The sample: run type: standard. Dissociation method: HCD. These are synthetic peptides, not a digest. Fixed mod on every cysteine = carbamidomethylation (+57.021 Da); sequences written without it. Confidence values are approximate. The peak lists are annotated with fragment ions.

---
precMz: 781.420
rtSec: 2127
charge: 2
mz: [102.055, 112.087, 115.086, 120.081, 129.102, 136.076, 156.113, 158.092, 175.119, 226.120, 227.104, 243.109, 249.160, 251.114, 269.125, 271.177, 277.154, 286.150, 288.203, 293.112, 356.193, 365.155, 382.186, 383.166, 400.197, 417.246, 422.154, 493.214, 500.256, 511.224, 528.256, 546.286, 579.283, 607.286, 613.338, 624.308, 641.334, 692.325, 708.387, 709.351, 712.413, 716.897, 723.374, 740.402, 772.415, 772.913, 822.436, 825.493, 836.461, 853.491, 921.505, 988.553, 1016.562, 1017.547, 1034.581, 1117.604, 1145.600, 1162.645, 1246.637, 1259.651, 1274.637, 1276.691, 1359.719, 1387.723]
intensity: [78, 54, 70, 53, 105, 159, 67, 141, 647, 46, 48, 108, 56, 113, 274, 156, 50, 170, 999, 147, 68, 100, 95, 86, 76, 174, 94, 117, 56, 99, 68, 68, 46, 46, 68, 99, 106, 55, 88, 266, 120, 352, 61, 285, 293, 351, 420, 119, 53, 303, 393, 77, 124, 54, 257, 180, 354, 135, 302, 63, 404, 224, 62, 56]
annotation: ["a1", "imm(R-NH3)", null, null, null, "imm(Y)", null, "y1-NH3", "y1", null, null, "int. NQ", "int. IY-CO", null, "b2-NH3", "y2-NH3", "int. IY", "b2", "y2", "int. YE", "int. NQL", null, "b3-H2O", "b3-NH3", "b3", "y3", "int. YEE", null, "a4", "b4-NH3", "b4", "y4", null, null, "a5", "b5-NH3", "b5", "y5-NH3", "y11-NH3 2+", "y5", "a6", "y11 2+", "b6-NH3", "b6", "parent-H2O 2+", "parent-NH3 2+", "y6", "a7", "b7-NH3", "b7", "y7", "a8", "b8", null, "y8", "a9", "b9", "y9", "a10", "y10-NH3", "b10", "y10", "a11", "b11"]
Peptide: ERNQLVIYEEIR
Conf.: almost certain
Intensity explained: 92%
Backbone bonds with an ion: 11 of 11
Neutral mass: 1560.825 Da